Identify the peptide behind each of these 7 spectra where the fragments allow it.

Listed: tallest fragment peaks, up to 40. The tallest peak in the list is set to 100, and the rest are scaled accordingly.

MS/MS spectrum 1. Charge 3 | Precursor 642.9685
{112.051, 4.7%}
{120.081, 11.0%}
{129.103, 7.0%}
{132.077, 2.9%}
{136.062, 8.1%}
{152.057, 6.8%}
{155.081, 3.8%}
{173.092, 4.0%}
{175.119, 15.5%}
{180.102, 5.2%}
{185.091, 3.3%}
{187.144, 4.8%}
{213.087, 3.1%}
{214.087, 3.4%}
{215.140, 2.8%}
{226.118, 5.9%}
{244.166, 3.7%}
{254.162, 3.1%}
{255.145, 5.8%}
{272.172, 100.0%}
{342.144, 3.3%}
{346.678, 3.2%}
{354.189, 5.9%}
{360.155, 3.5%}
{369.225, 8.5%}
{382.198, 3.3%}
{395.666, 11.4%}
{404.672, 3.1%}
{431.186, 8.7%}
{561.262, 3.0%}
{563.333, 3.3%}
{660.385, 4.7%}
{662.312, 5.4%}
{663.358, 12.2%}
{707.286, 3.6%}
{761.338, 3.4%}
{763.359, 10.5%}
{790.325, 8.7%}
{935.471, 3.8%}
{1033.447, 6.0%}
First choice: RGS[Phospho]APSATAATITTSSDPR, probability 0.70 or RGSAPS[Phospho]ATAATITTSSDPR, probability 0.15
The site of the modification is ambiguous.
Annotated peaks, assuming the first:
AT-H2O internal 155.081
AT internal 173.092
y1 175.119
PS internal 185.091
TI-CO internal 187.144
DP internal 213.087
TI internal 215.140
y2-H2O 254.162
y2-NH3 255.145
y2 272.172
b4-H3PO4 354.189
b8-H2O^2 395.666
b8^2 404.672
b9-H2O^2 431.186
y5 561.262
y6 662.312
b7 707.286
y7 763.359
b8-H2O 790.325
b11-H2O 1033.447

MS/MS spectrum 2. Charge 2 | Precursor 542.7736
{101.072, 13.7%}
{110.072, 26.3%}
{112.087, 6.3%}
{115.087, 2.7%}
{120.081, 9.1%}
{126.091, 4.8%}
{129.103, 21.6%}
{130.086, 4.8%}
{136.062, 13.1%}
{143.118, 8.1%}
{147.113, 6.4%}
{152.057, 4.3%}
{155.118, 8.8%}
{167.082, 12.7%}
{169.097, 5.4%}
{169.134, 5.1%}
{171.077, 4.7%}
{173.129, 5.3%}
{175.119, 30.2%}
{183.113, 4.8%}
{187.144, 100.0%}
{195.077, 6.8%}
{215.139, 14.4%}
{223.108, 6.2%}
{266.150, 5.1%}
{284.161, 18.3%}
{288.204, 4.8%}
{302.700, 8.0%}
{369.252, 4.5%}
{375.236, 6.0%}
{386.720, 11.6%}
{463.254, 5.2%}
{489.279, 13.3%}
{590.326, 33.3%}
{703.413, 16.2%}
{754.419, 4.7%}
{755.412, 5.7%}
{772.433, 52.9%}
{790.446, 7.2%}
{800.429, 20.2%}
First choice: TLS[Phospho]LTNSIR, probability 0.99
Annotated peaks:
imm R-NH3 112.087
y1 175.119
a2 187.144
b2 215.139
b3-H3PO4 284.161
y2 288.204
y3 375.236
y7-H3PO4^2 386.720
y4 489.279
y5 590.326
y6 703.413
y7-H3PO4 772.433

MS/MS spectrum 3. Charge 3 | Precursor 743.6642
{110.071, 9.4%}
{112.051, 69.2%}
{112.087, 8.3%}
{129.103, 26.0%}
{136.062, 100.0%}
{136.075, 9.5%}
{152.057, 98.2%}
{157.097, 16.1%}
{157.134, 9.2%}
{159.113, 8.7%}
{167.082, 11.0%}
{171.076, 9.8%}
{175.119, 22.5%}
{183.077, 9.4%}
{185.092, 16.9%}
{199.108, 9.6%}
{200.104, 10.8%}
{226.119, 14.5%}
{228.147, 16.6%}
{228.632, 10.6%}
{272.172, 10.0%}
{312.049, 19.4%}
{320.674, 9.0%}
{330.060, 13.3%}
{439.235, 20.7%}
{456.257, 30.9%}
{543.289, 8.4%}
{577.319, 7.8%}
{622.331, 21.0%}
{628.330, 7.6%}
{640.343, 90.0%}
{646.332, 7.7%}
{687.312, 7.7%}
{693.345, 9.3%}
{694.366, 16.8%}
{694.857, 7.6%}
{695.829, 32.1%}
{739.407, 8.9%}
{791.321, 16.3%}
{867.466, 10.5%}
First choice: RAT[Phospho]QQGS[Phospho]PTSTSGAVPSPPSR, probability 0.65 or RATQQGS[Phospho]PTSTS[Phospho]GAVPSPPSR, probability 0.05
The site of the modification is ambiguous.
Annotated peaks, assuming the first:
imm R-NH3 112.087
y1 175.119
b2 228.147
y4^2 228.632
y6^2 320.674
y4 456.257
y5 543.289
y6-H2O 622.331
y6 640.343
y7 739.407
b7-H3PO4 791.321
y9 867.466

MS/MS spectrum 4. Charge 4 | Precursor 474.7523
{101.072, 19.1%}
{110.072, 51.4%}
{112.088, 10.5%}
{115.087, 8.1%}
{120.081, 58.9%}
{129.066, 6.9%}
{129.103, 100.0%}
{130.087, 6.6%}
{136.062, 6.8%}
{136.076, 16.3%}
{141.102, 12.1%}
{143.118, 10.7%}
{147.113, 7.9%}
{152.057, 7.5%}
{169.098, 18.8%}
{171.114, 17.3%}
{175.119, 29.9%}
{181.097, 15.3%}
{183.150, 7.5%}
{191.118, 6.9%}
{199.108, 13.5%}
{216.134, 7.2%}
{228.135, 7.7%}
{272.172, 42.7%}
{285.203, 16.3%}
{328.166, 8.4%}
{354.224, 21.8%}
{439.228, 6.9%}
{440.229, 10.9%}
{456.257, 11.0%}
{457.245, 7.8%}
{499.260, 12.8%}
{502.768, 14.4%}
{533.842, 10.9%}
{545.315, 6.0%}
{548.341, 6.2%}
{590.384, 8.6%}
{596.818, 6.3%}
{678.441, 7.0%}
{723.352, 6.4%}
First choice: KGVNGPIKPALSHSAS[Phospho]PR, probability 0.75 or KGVNGPIKPALSHS[Phospho]ASPR, probability 0.10
The site of the modification is ambiguous.
Annotated peaks, assuming the first:
imm H 110.072
imm R-NH3 112.088
b2-NH3 169.098
y1 175.119
b4-H2O^2 191.118
y2 272.172
b5-NH3 439.228
b5 456.257
y5-H3PO4 499.260
y10-H3PO4^2 502.768
y7-H3PO4 723.352

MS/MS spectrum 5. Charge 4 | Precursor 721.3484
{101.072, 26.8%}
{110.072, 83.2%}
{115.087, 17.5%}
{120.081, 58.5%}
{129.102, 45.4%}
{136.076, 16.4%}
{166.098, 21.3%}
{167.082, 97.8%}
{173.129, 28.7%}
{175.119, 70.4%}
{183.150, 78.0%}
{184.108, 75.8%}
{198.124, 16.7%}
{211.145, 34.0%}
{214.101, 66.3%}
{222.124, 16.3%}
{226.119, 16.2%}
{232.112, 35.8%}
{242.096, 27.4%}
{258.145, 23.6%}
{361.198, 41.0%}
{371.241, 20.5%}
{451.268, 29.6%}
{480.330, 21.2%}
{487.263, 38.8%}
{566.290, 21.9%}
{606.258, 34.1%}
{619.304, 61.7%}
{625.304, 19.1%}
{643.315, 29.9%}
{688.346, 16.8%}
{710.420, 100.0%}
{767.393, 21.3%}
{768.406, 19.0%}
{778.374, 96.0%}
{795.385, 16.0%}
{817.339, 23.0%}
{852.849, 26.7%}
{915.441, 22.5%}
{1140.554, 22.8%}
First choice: QMPILRPPTQTGGTS[Phospho]PPQHPDDIYR, probability 0.50 or QMPILRPPTQT[Phospho]GGTSPPQHPDDIYR, probability 0.15 or QMPILRPPT[Phospho]QTGGTSPPQHPDDIYR, probability 0.15 or QMPILRPPTQTGGT[Phospho]SPPQHPDDIYR, probability 0.05
The site of the modification is ambiguous.
Annotated peaks, assuming the first:
a1 101.072
imm H 110.072
imm Y 136.076
y1 175.119
a2 232.112
b2-H2O 242.096
y3 451.268
PILR internal 480.330
y4 566.290
y10^2 619.304
y6 778.374
y7 915.441
y9 1140.554

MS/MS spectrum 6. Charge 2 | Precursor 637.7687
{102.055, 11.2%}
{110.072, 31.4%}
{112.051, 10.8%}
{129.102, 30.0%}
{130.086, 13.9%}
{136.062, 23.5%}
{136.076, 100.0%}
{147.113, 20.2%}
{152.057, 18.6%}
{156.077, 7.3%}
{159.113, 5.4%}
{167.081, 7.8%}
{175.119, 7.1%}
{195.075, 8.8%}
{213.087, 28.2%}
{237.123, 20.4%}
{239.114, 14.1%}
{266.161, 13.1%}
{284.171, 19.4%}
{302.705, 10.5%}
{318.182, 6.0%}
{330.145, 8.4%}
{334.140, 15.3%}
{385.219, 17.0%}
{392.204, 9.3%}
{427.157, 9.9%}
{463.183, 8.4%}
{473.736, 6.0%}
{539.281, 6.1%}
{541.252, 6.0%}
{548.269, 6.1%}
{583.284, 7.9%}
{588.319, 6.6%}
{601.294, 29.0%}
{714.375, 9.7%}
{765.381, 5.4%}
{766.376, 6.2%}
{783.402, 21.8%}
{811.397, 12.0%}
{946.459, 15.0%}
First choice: [Acetyl]-STYS[Phospho]LSETHK, probability 0.99
Annotated peaks:
a1 102.055
imm H 110.072
y1-H2O 129.102
y1-NH3 130.086
imm Y 136.076
y1 147.113
b2-H2O 213.087
TH internal 239.114
y2-H2O 266.161
y2 284.171
y3 385.219
y7-H3PO4^2 392.204
b4-H3PO4 463.183
y8-H3PO4^2 473.736
y5-H2O 583.284
y5 601.294
y6 714.375
y7-H3PO4 783.402
y8-H3PO4 946.459

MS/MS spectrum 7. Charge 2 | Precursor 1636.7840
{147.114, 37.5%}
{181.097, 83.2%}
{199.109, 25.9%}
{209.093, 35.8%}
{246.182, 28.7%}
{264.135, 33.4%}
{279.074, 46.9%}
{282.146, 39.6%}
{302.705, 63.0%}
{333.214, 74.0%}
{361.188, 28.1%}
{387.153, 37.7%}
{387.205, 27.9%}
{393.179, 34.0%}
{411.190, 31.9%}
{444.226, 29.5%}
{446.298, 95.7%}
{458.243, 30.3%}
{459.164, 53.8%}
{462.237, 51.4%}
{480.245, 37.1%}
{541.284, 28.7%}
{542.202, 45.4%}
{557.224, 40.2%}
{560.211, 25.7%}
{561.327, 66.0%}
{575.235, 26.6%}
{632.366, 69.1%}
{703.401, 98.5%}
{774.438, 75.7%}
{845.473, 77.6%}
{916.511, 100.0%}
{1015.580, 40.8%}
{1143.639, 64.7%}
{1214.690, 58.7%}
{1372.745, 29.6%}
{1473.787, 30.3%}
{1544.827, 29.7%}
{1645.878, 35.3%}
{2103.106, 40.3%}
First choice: STSEST[Phospho]PTPTTPAFAATATSAAGAVAAAAADLSVK, probability 0.30 or STSESTPT[Phospho]PTTPAFAATATSAAGAVAAAAADLSVK, probability 0.20 or STSES[Phospho]TPTPTTPAFAATATSAAGAVAAAAADLSVK, probability 0.15 or STSESTPTPTT[Phospho]PAFAATATSAAGAVAAAAADLSVK, probability 0.10
The site of the modification is ambiguous.
Annotated peaks, assuming the first:
y1 147.114
PT-H2O internal 181.097
PT internal 199.109
y2 246.182
T[Phospho]P internal 279.074
y3 333.214
AFAA internal 361.188
b4-H2O 387.153
PAFA internal 387.205
y4 446.298
PAFAA internal 458.243
y5 561.327
b6-H3PO4 575.235
y6 632.366
y7 703.401
y8 774.438
y9 845.473
y10 916.511
y11 1015.580
y13 1143.639
y16 1372.745
y17 1473.787
y18 1544.827
y19 1645.878
y24 2103.106

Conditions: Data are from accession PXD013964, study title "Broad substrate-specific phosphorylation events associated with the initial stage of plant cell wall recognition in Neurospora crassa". Sample species: Neurospora crassa. Proteins were proteolysed with trypsin. The instrument was Q Exactive.